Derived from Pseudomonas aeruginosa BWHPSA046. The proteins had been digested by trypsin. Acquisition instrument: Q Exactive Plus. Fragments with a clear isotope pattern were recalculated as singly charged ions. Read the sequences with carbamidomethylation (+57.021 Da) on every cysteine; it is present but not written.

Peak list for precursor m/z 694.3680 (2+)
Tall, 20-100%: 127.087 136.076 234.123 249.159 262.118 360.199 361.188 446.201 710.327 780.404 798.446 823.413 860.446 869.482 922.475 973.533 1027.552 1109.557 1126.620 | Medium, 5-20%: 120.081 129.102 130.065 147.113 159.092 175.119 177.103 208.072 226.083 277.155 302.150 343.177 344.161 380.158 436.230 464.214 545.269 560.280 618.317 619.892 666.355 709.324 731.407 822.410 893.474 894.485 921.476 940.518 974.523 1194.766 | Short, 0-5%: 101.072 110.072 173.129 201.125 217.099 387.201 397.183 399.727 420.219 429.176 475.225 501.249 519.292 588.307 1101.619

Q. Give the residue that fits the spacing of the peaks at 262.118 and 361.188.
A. The observed gap, 99.070, agrees with the residue mass of valine (V), 99.068.

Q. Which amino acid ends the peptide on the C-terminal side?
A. Residue: arginine (R).

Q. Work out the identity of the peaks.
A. 175.119 y1 +R; 360.199 y3 +QG; 475.225 y4 +D; 588.307 y5 +I; 798.446 y7 +PL; 399.727 y7++; 869.482 y8 +A; 940.518 y9 +A; 1027.552 y10 +S; 1126.620 y11 +V; 262.118 b2 +NF; 361.188 b3 +V; 343.177 b3-H2O; 344.161 b3-NH3; 501.249 b5-H2O; 234.123 a2; 101.072 Imm-Q; 120.081 Imm-F

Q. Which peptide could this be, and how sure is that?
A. NFVSAAPLIDQGR (prob. 99%)

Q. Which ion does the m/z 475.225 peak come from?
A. Identity of m/z 475.225: y4 - the last 4 residues (DQGR), charge 1+.

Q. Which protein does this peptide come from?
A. Aminopeptidase P family protein (pepQ, A0A072ZEM5), residues 156 to 168; number of other genes with the same peptide: 3.

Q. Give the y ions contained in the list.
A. y1, y3, y4, y5, y7, y8, y9, y10 and y11.

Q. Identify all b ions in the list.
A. b2 and b3.